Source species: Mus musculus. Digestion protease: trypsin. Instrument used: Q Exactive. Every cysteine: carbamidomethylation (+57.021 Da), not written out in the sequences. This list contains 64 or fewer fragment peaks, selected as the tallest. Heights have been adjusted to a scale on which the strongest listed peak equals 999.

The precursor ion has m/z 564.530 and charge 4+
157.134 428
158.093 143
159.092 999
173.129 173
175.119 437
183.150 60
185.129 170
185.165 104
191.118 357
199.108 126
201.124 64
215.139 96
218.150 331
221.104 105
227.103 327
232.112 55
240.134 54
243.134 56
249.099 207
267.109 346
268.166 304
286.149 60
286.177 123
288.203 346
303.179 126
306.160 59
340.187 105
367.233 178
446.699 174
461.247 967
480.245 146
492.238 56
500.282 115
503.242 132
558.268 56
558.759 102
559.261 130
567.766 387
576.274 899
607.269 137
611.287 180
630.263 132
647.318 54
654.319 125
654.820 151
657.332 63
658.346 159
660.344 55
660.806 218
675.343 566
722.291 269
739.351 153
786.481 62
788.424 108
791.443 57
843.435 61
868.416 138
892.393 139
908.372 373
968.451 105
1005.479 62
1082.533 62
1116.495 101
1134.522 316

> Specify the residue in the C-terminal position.
Arginine (R)

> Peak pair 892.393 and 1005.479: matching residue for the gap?
Observed 113.086, residue mass 113.084, matched to leucine or isoleucine (L/I).

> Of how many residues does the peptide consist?
19 residues in total.

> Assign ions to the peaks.
m/z 159.09: immonium W
m/z 461.25: y(5)
m/z 576.27: y(6)
m/z 675.34: y(7)
m/z 175.12: y(1)
m/z 567.77: b(9)^2+
m/z 267.11: b(2)
m/z 227.10: internal PE
m/z 1134.52: b(9)
m/z 660.81: b(10)^2+
m/z 249.10: b(2)-18
m/z 446.70: b(7)^2+
m/z 158.09: y(1)-17
m/z 892.39: b(7)
m/z 630.26: b(5)
m/z 503.24: b(8)^2+
m/z 559.26: b(9)-18^2+ 13C
m/z 303.18: y(3)
m/z 199.11: internal PE-28
m/z 788.42: y(8)
m/z 558.76: b(9)-18^2+
m/z 215.14: internal LE-28
m/z 657.33: y(7)-18
m/z 1005.48: b(8)
m/z 286.15: y(3)-17
m/z 558.27: y(6)-18
m/z 243.13: internal LE

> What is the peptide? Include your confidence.
EHPEHYVLEWFLVDGTGAR (0.99)